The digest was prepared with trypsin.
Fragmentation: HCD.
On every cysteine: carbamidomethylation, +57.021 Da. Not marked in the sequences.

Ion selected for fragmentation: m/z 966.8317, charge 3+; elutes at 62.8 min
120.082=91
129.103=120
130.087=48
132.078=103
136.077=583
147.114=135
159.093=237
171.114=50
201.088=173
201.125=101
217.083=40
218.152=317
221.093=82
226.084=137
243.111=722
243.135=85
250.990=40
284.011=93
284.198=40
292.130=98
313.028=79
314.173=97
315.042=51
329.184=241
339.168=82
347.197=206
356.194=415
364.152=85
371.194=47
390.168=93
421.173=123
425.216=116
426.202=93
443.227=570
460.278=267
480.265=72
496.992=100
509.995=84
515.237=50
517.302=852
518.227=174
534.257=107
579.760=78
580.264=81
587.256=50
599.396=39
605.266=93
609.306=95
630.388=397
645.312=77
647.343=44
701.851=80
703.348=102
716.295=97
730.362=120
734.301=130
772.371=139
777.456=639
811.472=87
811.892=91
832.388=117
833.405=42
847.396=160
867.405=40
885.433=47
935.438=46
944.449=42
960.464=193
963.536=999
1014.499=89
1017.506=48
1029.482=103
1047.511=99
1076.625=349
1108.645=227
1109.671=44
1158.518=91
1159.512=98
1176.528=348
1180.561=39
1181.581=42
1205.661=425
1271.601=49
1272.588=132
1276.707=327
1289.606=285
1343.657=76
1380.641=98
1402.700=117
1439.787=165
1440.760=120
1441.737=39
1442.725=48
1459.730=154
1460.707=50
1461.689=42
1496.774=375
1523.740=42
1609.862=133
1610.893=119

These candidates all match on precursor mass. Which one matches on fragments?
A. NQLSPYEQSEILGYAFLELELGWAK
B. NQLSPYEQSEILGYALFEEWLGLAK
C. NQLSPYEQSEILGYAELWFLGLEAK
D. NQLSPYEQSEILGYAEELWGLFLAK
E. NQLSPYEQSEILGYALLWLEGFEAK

Choose C, NQLSPYEQSEILGYAELWFLGLEAK. Matched b and y ions per candidate: 15 for A, 15 for B, 22 for C, 16 for D and 16 for E.

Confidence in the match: high, 99%
Identified fragments: 147.114 -> y1, 218.152 -> y2, 347.197 -> y3, 460.278 -> y4, 517.302 -> y5, 630.388 -> y6, 777.456 -> y7, 963.536 -> y8, 1076.625 -> y9, 1205.661 -> y10, 1276.707 -> y11, 1439.787 -> y12, 1496.774 -> y13, 1609.862 -> y14, 243.111 -> b2, 356.194 -> b3, 443.227 -> b4, 703.348 -> b6, 832.388 -> b7, 960.464 -> b8, 1176.528 -> b10, 1289.606 -> b11, 1402.700 -> b12, 1459.730 -> b13, 129.103 -> y1-H2O, 130.087 -> y1-NH3, 201.125 -> y2-NH3, 329.184 -> y3-H2O, 226.084 -> b2-NH3, 339.168 -> b3-NH3, 425.216 -> b4-H2O, 426.202 -> b4-NH3, 1029.482 -> b9-H2O, 1158.518 -> b10-H2O, 1159.512 -> b10-NH3, 1271.601 -> b11-H2O, 1272.588 -> b11-NH3, 171.114 -> internal LG, 201.088 -> internal AE, 217.083 -> internal SE, 221.093 -> internal GY, 243.135 -> internal EI, 284.198 -> internal ILG, 292.130 -> internal GYA, 314.173 -> internal AEL, 364.152 -> internal YAE, 371.194 -> internal GLEA, 390.168 -> internal PYE, 421.173 -> internal YEQ, 518.227 -> internal PYEQ, 605.266 -> internal PYEQS, 734.301 -> internal PYEQSE, 120.082 -> imm F, 136.077 -> imm Y, 159.093 -> imm W